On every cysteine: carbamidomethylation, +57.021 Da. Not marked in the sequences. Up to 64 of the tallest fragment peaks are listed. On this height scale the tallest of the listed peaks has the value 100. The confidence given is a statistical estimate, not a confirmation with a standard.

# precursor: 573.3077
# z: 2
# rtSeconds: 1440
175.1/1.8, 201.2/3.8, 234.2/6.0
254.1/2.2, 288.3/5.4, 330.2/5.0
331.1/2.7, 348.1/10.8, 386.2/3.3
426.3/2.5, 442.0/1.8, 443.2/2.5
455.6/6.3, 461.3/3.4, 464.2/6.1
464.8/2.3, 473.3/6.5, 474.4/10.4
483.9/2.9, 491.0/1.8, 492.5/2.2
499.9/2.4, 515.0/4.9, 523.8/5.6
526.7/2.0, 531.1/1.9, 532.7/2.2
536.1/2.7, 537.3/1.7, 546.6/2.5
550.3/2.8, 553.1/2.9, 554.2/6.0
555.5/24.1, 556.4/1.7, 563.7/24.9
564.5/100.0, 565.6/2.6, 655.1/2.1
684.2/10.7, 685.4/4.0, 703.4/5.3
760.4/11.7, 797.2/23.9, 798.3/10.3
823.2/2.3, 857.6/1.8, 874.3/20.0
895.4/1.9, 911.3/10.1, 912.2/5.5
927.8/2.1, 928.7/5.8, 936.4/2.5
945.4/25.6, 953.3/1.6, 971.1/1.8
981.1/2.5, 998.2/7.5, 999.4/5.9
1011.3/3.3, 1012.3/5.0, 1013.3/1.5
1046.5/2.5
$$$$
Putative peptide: VTANGQTWLR
Confidence in the match: near certain, 99%
Alternative assignments: n/a
Molecular formula: C50H80N16O15; Calculated mass: 1144.5989 Da; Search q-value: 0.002; Measured neutral mass: 1144.601 Da; Order taken from the database: Q6-T7
Interpreted peaks: 175.1 y1, 201.2 b2, 254.1 b3-H2O, 288.3 y2, 386.2 b4, 426.3 b5-NH3, 443.2 b5, 473.3 y8^2, 474.4 y3, 523.8 y9^2, 554.2 b6-NH3, 564.5 precursor-H2O^2, 703.4 y5, 760.4 y6, 874.3 y7, 945.4 y8, 1046.5 y9

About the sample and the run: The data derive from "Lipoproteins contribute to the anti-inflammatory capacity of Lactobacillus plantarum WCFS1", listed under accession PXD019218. The biological source of the sample is Lactiplantibacillus plantarum WCFS1. Recorded for this sample: strain: WCFS1; material: culture supernatant proteins; medium: chemically defined medium; extract: TCA precipitation, SDS-PAGE gel slices; genotype: lgt deletion mutant; fraction: gel slice 2. For digestion, trypsin was used. Instrument = LTQ Orbitrap; fragmentation = CID. Fragment m/z values are accurate only to about 0.5.